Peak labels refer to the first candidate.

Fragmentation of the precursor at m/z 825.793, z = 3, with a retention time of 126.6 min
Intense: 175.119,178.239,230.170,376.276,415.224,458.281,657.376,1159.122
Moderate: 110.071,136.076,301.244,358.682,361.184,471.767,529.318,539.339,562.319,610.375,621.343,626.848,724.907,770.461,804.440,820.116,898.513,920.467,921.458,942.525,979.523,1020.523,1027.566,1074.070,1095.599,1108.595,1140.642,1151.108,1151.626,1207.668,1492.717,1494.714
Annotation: 175.119 y1 +R | 361.184 y3 +GE | 1108.595 y7 | 1207.668 y8 +V | 724.907 y10^2 +LQ | 1074.070 y16^2 | 458.281 b2 +[TMT6plex]-VE | 529.318 b3 +A | 657.376 b4 +Q | 770.461 b5 +L | 898.513 b6 +Q | 1027.566 b7 +E | 1140.642 b8 +L | 301.244 a1 | 820.116 parent-NH3^3 | 230.170 cleaved tag
Proposed peptides:
- [TMT6plex]-VEAQLQELQVK[TMT6plex]FNEGER, probability 99%
Molecular formula: C103[13C]8H181N27[15N]2O34; Intensity explained: 43%; Cleavages seen: 12 of 16; Organism: Felis catus; Neutral mass: 2474.357 Da; Order not fixed by the main ion series: K11-E14, G15-E16

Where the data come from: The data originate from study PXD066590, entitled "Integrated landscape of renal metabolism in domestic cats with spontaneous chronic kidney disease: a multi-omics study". Taxonomy: Felis catus. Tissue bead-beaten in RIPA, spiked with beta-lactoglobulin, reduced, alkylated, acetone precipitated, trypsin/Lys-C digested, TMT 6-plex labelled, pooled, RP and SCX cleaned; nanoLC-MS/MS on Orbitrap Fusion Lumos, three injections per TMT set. Conditions of this sample: material: kidney medulla. Digest: trypsin. MS instrument: Orbitrap Fusion Lumos.